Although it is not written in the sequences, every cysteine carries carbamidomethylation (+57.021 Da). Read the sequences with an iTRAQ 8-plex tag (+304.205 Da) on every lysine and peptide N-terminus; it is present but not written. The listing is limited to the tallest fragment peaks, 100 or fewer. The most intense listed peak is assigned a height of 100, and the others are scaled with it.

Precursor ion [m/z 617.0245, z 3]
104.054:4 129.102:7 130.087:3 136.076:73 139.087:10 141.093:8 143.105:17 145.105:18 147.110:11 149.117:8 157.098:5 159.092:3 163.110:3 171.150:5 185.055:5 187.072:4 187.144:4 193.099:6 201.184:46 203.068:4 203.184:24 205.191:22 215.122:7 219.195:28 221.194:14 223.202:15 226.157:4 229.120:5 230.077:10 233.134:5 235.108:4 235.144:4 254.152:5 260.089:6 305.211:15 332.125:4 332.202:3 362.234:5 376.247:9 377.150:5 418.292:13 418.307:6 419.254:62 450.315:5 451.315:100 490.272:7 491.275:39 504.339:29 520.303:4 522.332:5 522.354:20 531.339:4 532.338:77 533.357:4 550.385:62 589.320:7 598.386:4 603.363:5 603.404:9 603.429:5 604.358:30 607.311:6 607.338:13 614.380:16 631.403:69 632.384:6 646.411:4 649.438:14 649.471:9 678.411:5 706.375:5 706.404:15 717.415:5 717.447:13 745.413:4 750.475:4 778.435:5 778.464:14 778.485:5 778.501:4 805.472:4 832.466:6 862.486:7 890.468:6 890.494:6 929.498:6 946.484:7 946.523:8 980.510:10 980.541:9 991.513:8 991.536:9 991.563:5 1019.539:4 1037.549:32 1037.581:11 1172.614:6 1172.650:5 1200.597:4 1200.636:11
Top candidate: NLVFSDGYVVK - very high, 99%
Mods: only the fixed ones
Molecular formula: C72[13C]14H137N19[15N]2O23
Bonds covered: 9 of 10
Organism: Felis catus
Observed mass: 1848.052 Da
Explained peaks:
mz,ion
451.315,y1
550.385,y2
419.254,b1
532.338,b2
631.403,b3
778.485,b4
980.541,b6
1037.549,b7
1200.636,b8
533.357,y2-NH3
614.380,b3-NH3
1019.539,b7-H2O
504.339,a2
603.404,a3
750.475,a4
1172.614,a8
235.108,internal-FS
260.089,internal-SDG
136.076,imm. Y
305.211,whole tag

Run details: Species sampled: Felis catus. Protein cleavage by trypsin. Mass spectrometer used: TripleTOF 5600.